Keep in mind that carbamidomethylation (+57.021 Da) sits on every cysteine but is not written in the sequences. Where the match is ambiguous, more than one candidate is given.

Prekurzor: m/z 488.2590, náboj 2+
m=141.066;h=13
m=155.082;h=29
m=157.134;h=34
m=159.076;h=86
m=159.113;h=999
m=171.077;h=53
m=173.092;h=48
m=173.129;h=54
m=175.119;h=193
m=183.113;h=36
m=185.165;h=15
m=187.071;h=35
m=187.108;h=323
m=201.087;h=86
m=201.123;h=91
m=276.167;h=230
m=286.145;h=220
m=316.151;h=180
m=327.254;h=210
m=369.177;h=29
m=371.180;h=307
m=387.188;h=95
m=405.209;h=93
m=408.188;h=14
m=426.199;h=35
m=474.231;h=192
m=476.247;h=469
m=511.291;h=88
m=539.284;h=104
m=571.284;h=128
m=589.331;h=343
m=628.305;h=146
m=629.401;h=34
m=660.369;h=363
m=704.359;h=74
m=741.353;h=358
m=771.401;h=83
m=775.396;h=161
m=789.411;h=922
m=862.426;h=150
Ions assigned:
y1 +R 175.12
y2 +T 276.17
y3 +E 405.21
y4 +A 476.25
y5 +I 589.33
y6 +A 660.37
y7 +E 789.41
b2 +SV 187.11
b3 +E 316.15
b4 +A 387.19
y7-H2O 771.40
b4-H2O 369.18
a2 159.11
internal EA-CO 173.09
internal EA 201.09
Top candidate: SVEAIAETR
Probability: 0.99
Could also be: none close
Modifications: none
Elemental formula: C40H70N12O16
Monoisotopic mass: 974.5033 Da

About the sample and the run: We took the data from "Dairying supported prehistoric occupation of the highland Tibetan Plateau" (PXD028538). Calculus demineralized in EDTA, SP3 protocol (GuHCl, TCEP, CAA, magnetic beads), trypsin digestion, C18 StageTip desalting; nanoACQUITY C18 HSS T3 nanoLC, Q Exactive DDA top-12 HCD, positive mode. The sample: extract: SP3 protein extraction, tryptic peptides. Peptides were produced with trypsin as the protease. What were the spectra measured on? Q Exactive.